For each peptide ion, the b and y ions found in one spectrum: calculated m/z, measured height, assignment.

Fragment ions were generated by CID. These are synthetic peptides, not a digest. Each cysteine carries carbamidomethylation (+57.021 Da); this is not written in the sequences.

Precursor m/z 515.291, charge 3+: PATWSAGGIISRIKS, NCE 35
169.097 : 6 [b2]
234.145 : 2 [y2]
270.145 : 6 [b3]
347.229 : 1 [y3]
352.227 : 12 [y6++]
408.769 : 2 [y7++]
437.279 : 4 [y8++]
456.224 : 4 [b4]
465.790 : 7 [y9++]
501.309 : 7 [y10++]
503.330 : 20 [y4]
543.256 : 1 [b5]
544.825 : 20 [y11++]
590.362 : 21 [y5]
599.322 : 13 [b12++]
614.293 : 3 [b6]
637.864 : 21 [y12++]
655.864 : 5 [b13++]
671.315 : 3 [b7]
688.388 : 100 [y13++]
703.446 : 21 [y6]
719.912 : 5 [b14++]
723.907 : 30 [y14++]
728.336 : 9 [b8]
816.530 : 2 [y7]
841.420 : 6 [b9]
930.573 : 1 [y9]

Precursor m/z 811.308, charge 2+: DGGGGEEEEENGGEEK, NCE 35
276.155 : 12 [y2]
287.099 : 5 [b4]
344.120 : 4 [b5]
405.198 : 7 [y3]
462.219 : 17 [y4]
473.163 : 17 [b6]
519.241 : 60 [y5]
602.205 : 26 [b7]
633.284 : 78 [y6]
639.752 : 2 [y11++]
668.263 : 6 [y12++]
696.773 : 24 [y13++]
725.284 : 49 [y14++]
731.248 : 39 [b8]
753.795 : 24 [y15++]
762.326 : 69 [y7]
860.290 : 30 [b9]
891.369 : 100 [y8]
989.333 : 37 [b10]
1020.412 : 92 [y9]
1103.376 : 21 [b11]
1149.454 : 99 [y10]
1160.397 : 8 [b12]
1217.419 : 6 [b13]
1278.497 : 19 [y11]
1335.518 : 18 [y12]
1346.462 : 15 [b14]
1392.540 : 3 [y13]
1475.504 : 13 [b15]

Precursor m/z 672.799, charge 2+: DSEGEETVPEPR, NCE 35
272.172 : 7 [y2]
401.214 : 2 [y3]
498.267 : 100 [y4]
518.173 : 3 [b5]
571.770 : 4 [y10++]
597.336 : 11 [y5]
615.286 : 2 [y11++]
647.216 : 4 [b6]
698.383 : 7 [y6]
748.263 : 6 [b7]
827.426 : 8 [y7]
847.332 : 50 [b8]
944.384 : 1 [b9]
956.468 : 1 [y8]
1013.490 : 4 [y9]
1073.427 : 5 [b10]

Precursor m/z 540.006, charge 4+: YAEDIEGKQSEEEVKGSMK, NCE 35
235.108 : 5 [b2]
325.189 : 2 [y6++]
422.207 : 1 [y4]
454.231 : 3 [y8++]
479.573 : 14 [y13+++]
517.743 : 2 [b9++]
518.753 : 2 [y9++]
522.587 : 5 [y14+++]
560.282 : 11 [y15+++]
562.269 : 1 [y10++]
598.624 : 14 [y16+++]
626.298 : 2 [y11++]
627.290 : 1 [b17+++]
641.639 : 100 [y17+++]
665.318 : 51 [y18+++]
718.856 : 3 [y13++]
721.304 : 1 [b6]
783.377 : 2 [y14++]

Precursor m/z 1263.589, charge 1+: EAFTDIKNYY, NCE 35
449.203 : 2 [b4]
459.187 : 2 [y3]
564.230 : 8 [b5]
587.282 : 36 [y4]
677.314 : 25 [b6]
700.366 : 28 [y5]
805.409 : 7 [b7]
815.393 : 6 [y6]
916.441 : 8 [y7]
919.452 : 28 [b8]
1063.510 : 11 [y8]
1082.515 : 100 [b9]
1134.547 : 4 [y9]

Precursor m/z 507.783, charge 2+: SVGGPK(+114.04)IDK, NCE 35
147.113 : 1 [y1]
187.108 : 13 [b2]
244.129 : 4 [b3]
262.140 : 6 [y2]
301.151 : 2 [b4]
357.711 : 7 [y5++]
375.224 : 4 [y3]
386.222 : 7 [y6++]
414.732 : 100 [y7++]
464.267 : 4 [y8++]
617.362 : 2 [y4]
640.341 : 3 [b6]
714.414 : 10 [y5]
753.425 : 6 [b7]
771.436 : 12 [y6]
828.457 : 80 [y7]
868.452 : 6 [b8]

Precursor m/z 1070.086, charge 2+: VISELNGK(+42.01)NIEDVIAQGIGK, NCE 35
317.218 : 3 [y3]
374.240 : 36 [y4]
429.234 : 7 [b4]
502.298 : 19 [y5]
515.282 : 1 [y10++]
542.318 : 7 [b5]
555.811 : 4 [b10++]
573.336 : 100 [y6]
620.333 : 1 [b11++]
656.361 : 9 [b6]
677.846 : 2 [b12++]
686.420 : 52 [y7]
713.383 : 7 [b7]
713.899 : 3 [y13++]
727.380 : 3 [b13++]
742.409 : 1 [y14++]
783.922 : 3 [b14++]
785.488 : 23 [y8]
799.431 : 3 [y15++]
819.441 : 2 [b15++]
855.973 : 16 [y16++]
883.488 : 21 [b8]
900.515 : 43 [y9]
911.981 : 16 [b17++]
920.494 : 8 [y17++]
964.010 : 18 [y18++]
968.523 : 7 [b18++]
997.034 : 3 [b19++]
997.531 : 12 [b9]
1020.552 : 1 [y19++]
1029.557 : 74 [y10]
1110.615 : 28 [b10]
1142.642 : 31 [y11]
1239.658 : 18 [b11]
1256.684 : 89 [y12]
1354.685 : 12 [b12]
1426.790 : 20 [y13]
1453.753 : 21 [b13]
1483.812 : 47 [y14]
1566.837 : 35 [b14]
1597.854 : 33 [y15]
1637.875 : 10 [b15]
1710.938 : 3 [y16]
1765.933 : 16 [b16]
1822.954 : 4 [b17]
1927.013 : 2 [y18]
1936.039 : 11 [b18]
1993.060 : 1 [b19]

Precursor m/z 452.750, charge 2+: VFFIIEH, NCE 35
156.077 : 1 [y1]
247.144 : 38 [b2]
285.119 : 2 [y2]
329.682 : 3 [y5++]
394.213 : 10 [b3]
398.203 : 8 [y3]
403.216 : 2 [y6++]
507.297 : 4 [b4]
511.287 : 13 [y4]
620.381 : 2 [b5]
658.356 : 100 [y5]
749.423 : 1 [b6]
805.424 : 5 [y6]